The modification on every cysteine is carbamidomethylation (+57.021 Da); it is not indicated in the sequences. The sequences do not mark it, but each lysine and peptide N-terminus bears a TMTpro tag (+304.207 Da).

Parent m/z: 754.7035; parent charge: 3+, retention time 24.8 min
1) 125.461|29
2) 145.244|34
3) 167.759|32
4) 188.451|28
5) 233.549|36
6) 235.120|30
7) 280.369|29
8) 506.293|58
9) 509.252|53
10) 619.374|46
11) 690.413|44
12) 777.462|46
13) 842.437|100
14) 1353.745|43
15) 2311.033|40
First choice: NSIASCPEEQPHVGNYR
Estimated confidence: very likely
Mods: only the fixed ones; Theoretical neutral mass: 2261.0820 Da; Precursor error: +3.0 ppm; Explained intensity: 58%; Backbone bonds with an ion: 6 of 16; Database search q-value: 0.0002; Taxon: Mus musculus
Peak identities: 842.437 -> y7+, 506.293 -> b2+, 509.252 -> y4+, 619.374 -> b3+, 777.462 -> b5+, 690.413 -> b4+, 235.120 -> int PH

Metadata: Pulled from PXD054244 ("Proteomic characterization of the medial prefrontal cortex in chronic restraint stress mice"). Sample origin: Mus musculus. Recorded for this sample: material: medial prefrontal cortex. Proteolytic enzyme: trypsin. MS/MS acquired on Orbitrap Fusion Lumos.